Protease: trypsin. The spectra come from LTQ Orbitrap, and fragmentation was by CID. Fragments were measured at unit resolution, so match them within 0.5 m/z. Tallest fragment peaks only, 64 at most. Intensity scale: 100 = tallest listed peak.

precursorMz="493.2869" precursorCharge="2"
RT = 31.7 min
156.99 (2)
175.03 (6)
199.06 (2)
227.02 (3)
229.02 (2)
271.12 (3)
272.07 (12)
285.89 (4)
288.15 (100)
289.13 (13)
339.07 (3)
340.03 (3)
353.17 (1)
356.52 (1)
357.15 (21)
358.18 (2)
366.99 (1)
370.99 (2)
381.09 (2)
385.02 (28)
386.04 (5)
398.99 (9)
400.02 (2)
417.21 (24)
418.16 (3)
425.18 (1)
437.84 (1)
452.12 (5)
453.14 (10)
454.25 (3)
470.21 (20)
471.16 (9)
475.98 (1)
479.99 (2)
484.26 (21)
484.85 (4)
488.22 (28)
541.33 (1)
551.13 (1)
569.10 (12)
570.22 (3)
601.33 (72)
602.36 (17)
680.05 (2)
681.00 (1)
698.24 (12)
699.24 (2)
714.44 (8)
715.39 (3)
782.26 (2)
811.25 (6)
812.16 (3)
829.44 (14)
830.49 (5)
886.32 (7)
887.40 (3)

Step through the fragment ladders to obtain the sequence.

Precursor (2+) at m/z 493.2869: neutral mass 984.559 Da.

y series, C-terminal residue first, counted from water plus a proton (19.018):
y1 175.03: +156.01 = R
y2 288.15: +113.12 = L/I
y3 417.21: +129.06 = E
y4 488.22: +71.01 = A
y5 601.33: +113.11 = L/I
y6 714.44: +113.11 = L/I
y7 829.44: +115.00 = D
y8 886.32: +56.88 = G
Subtract the last y ion from the whole peptide (MH+): 99.25 = V

b series, N-terminal residue first, counted from a proton (1.007):
b(n) 272.07: +271.06 = maybe D + R; order not shown
b(n) 385.02: +112.95 = L/I
b(n) 698.24: +313.22 = an unread stretch
b(n) 811.25: +113.01 = L/I
From the last b ion up to MH+ less water: 156.31 = R

For the matched peptide, VGDLIAELR, the calculated mass is 984.560 Da. The masses do not tell L from I, so that choice is not read from the ladders.

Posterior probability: 0.99
Peak identities: 175.03 (y1+); 271.12 (y2-NH3+); 272.07 (b3+); 288.15 (y2+); 357.15 (a4+); 385.02 (b4+); 386.04 (b4+ isotope); 417.21 (y3+); 418.16 (y3+ isotope); 470.21 (y4-H2O+ or a5+); 484.26 (precursor-H2O++); 488.22 (y4+); 601.33 (y5+); 602.36 (y5+ isotope); 698.24 (b7+); 699.24 (b7+ isotope); 714.44 (y6+); 715.39 (y6+ isotope); 811.25 (b8+); 812.16 (b8+ isotope); 829.44 (y7+); 830.49 (y7+ isotope); 886.32 (y8+); 887.40 (y8+ isotope)